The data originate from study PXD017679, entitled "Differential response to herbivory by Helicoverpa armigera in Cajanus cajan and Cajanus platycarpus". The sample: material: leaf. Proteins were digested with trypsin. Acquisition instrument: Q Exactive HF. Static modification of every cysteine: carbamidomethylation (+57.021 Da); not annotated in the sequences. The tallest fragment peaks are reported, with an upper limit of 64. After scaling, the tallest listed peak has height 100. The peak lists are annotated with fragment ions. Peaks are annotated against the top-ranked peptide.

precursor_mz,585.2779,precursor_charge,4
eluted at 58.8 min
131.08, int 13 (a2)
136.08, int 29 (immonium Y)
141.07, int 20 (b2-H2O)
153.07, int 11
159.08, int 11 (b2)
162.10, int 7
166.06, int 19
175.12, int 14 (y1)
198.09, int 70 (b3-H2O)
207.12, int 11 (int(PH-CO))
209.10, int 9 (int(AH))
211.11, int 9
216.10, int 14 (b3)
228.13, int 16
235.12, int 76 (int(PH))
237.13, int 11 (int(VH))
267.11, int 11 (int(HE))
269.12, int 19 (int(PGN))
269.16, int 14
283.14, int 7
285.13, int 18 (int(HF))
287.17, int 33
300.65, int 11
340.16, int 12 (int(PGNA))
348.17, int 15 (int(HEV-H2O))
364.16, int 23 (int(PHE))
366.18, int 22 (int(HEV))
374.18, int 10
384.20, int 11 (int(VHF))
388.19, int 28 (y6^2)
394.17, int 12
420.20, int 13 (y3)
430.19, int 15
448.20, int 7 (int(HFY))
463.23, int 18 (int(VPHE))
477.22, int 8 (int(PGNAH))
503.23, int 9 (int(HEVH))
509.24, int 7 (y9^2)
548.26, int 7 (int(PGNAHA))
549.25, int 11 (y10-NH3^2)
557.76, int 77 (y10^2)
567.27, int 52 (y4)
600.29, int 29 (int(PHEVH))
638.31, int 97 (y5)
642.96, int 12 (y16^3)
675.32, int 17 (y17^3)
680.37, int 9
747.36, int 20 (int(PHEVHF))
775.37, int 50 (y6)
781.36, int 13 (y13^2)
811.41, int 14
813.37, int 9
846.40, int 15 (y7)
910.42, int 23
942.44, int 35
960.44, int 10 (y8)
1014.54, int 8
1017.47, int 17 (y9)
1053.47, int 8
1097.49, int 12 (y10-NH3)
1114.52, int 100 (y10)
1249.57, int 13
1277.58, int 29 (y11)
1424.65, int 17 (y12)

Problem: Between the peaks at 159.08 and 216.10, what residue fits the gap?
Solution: The match is glycine (G): gap 57.02, residue mass 57.02.

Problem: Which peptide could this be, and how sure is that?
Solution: ASGVPHEVHFYPGNAHAFMNR
Conf.: near certain

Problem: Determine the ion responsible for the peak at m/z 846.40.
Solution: That's y7 at m/z 846.40, in other words the last 7 residues (AHAFMNR), charge 1+.

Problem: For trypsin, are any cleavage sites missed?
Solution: No site was missed.